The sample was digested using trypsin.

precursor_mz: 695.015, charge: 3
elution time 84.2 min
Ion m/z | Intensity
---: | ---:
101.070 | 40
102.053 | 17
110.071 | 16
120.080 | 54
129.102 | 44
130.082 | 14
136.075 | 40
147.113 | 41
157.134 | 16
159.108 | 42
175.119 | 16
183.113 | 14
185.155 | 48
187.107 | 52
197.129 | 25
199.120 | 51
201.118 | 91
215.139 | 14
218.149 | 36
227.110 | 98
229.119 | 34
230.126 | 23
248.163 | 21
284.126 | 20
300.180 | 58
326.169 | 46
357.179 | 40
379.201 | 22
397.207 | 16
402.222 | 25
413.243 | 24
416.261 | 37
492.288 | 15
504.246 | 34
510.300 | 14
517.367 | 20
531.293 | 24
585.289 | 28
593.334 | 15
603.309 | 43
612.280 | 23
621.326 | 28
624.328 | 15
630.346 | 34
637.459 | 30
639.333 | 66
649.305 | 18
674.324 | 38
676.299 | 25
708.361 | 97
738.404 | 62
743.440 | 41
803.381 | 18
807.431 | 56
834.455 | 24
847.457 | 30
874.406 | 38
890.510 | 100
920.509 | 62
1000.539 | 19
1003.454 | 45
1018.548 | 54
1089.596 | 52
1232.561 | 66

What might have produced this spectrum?
PEVLAEVITQEAEGHFDAK
Chance of being right: 98%

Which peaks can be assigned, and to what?
immonium Q: 101.070
immonium H: 110.071
immonium F: 120.080
y1-H2O: 129.102
y1: 147.113
y2: 218.149
b3: 326.169
b5-H2O: 492.288
b5: 510.300
b6-H2O: 621.326
b6: 639.333
y6: 674.324
b7: 738.404
y7: 803.381
y8: 874.406
y9: 1003.454
y11: 1232.561

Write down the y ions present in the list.
y1, y2, y6, y7, y8, y9 and y11.

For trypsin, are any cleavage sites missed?
No.